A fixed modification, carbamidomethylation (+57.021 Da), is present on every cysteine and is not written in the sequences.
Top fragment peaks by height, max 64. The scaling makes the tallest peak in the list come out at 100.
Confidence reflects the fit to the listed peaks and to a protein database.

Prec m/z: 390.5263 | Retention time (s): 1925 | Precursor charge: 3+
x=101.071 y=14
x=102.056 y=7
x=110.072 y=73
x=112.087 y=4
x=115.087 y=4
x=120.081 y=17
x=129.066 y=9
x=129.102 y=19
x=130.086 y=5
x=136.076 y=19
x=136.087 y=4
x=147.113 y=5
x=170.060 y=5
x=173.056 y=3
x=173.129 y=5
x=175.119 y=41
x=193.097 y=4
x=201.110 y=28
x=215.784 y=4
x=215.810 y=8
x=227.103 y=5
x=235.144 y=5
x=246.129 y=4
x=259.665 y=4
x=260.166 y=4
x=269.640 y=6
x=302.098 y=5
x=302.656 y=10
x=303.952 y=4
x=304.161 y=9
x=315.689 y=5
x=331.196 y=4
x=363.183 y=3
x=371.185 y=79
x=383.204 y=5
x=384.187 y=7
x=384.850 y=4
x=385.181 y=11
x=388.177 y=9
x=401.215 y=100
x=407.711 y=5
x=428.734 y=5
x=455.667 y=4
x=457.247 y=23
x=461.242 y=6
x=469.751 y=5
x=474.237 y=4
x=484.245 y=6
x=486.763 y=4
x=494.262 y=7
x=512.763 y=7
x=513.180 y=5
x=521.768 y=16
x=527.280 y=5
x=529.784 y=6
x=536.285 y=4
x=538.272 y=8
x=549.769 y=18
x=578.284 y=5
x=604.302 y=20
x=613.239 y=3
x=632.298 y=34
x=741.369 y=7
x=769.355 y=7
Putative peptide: ACRPFHPER (0.99)
Modified residues: only the fixed ones; Error: +0.9 ppm; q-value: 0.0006; Protein match: 3-oxoacyl-[acyl-carrier-protein] synthase, mitochondrial (Oxsm, Q9D404); Position in protein: 263-271; Species: Mus musculus
Matched peaks:
y_3	401.215
H immonium	110.072
y_1	175.119
b_5	632.298
y_3++	201.110
a_5	604.302
y_8++	549.769
F immonium	120.081
b_6++	385.181
y_2	304.161
b_3	388.177
y_4	538.272
E immonium	102.056
b_6	769.355
y_3-NH3	384.187
y_4++	269.640
y_7-NH3++	461.242
y_7++	469.751
y_3-H2O	383.204
int PE	227.103
precursor-NH3+++	384.850
R-NH3 immonium	112.087

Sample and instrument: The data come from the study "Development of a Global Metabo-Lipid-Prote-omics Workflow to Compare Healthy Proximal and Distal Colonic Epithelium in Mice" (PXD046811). Sample organism: Mus musculus. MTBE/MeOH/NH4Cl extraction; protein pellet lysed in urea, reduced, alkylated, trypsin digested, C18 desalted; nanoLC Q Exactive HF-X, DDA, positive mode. Sample conditions: genotype: wild type; health: healthy. Digestion was done with trypsin. How were the spectra acquired? On Q Exactive HF-X, using HCD.